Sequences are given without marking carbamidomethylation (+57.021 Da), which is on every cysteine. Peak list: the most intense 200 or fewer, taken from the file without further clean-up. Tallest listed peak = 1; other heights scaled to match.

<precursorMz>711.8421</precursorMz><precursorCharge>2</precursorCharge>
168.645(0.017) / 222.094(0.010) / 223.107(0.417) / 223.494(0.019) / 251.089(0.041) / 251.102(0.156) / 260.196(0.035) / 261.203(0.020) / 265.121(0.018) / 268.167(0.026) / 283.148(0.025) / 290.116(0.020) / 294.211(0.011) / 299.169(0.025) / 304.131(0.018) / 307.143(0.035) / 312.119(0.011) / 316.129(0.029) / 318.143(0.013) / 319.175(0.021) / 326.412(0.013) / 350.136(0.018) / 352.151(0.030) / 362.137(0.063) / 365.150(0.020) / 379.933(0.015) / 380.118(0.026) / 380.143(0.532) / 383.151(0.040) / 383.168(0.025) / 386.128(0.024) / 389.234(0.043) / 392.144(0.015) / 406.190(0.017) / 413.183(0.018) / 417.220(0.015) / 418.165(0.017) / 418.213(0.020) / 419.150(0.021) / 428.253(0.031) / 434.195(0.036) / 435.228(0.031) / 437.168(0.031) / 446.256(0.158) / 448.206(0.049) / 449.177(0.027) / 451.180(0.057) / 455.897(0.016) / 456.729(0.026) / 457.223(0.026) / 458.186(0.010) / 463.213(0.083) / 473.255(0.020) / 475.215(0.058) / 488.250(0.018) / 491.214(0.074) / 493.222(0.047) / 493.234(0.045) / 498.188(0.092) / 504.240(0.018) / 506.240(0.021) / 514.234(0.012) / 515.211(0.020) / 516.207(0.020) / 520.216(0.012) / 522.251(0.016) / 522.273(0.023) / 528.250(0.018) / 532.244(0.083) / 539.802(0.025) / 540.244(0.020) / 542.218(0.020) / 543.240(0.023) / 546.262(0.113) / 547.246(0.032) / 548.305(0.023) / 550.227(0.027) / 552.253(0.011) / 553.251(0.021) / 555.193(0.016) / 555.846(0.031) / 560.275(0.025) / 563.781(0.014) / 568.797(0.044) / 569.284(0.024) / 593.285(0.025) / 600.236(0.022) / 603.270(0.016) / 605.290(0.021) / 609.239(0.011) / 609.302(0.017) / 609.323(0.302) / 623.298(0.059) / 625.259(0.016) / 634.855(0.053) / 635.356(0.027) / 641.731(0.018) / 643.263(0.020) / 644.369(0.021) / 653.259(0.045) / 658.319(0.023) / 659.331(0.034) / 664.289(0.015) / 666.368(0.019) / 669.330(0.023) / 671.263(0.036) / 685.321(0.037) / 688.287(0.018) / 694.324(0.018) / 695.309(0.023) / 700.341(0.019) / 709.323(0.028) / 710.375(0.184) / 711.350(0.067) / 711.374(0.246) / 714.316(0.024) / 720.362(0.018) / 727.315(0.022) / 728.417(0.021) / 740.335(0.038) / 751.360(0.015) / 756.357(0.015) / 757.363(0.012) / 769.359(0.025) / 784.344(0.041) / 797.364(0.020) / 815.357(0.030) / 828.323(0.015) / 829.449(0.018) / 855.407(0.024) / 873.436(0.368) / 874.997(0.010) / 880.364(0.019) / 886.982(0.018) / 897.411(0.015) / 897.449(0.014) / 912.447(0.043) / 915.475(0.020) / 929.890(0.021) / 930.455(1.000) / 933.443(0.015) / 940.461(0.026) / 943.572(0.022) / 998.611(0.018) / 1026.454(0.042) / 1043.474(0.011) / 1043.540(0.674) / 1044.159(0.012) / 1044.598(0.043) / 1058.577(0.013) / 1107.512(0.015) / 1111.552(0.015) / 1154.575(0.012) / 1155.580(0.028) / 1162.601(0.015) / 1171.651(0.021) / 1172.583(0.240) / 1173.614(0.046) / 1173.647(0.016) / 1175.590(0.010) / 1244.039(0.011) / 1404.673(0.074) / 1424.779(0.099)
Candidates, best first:
- SYELGYTYGELK	99%
Molecular formula: C66H95N13O22
Intensity explained: 53%
Bonds covered: 8 of 11
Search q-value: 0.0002
From protein: TonB-dependent outer membrane receptor ChvT (chvT, A0A0H3CCA6)
Residues: 512-523
Organism: Caulobacter vibrioides
Cleavage: one end was not made by the enzyme
Order taken from the database: S1-Y2, Y6-T7, L11-K12
Ion assignments: a2 = 223.107, b2 = 251.102, y2 = 260.196, internal-YGE = 350.136, a3 = 352.151, b3-H2O = 362.137, b3 = 380.143, y3 = 389.234, y4-H2O = 428.253, y4 = 446.256, internal-TYGE = 451.180, y8-H2O 2+ = 456.729, y8-NH3 2+ = 457.223, b4-H2O = 475.215, b4 = 493.234, y9 2+ = 522.273, b5-H2O = 532.244, y5 = 609.323, b6-H2O = 695.309, y7 = 873.436, y8-H2O = 912.447, y8 = 930.455, y9 = 1043.540, y10-H2O = 1154.575, y10 = 1172.583

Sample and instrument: This sample is of Caulobacter vibrioides NA1000 origin. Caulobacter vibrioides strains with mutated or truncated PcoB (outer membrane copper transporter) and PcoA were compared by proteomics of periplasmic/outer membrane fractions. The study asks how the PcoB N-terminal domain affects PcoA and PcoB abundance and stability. Experimental condition: strain: NA1000; medium: PYE. The digest was prepared with trypsin. Recorded on timsTOF Pro.